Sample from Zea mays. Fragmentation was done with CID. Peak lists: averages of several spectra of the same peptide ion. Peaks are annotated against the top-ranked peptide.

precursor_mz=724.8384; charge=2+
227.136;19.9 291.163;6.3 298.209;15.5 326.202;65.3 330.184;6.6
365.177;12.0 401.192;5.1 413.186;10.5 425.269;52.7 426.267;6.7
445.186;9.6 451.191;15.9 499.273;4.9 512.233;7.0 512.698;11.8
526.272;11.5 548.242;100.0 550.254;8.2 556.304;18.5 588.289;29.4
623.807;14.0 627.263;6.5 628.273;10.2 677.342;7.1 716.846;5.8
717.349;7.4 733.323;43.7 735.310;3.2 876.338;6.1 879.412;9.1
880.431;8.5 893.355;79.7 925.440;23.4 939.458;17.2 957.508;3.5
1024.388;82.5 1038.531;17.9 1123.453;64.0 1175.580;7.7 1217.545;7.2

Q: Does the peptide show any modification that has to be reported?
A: Yes. Modification list: acetylation on the N-terminus, carbamidomethylation on C6 and carbamidomethylation on C10.

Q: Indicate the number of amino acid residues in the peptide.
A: 13 residues long.

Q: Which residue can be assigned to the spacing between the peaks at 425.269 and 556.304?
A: Gap of 131.035 observed, consistent with residue mass 131.040 for methionine (M).

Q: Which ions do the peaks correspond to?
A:
* 291.163 = y3 +SGK
* 451.191 = y4 +C(cam)
* 548.242 = y5 +P
* 733.323 = y7 +GQ
* 893.355 = y8 +C(cam)
* 1024.388 = y9 +M
* 512.698 = y9 2+
* 1123.453 = y10 +V
* 227.136 = b2 +(ac)-AL
* 326.202 = b3 +V
* 425.269 = b4 +V
* 556.304 = b5 +M
* 298.209 = a3
* 330.184 = int VVM
* 426.267 = b4 isotope

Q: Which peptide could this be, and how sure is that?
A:
1. (ac)-ALVVMC(cam)GQPC(cam)SGK | 99%

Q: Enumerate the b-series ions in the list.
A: b2, b3, b4 and b5.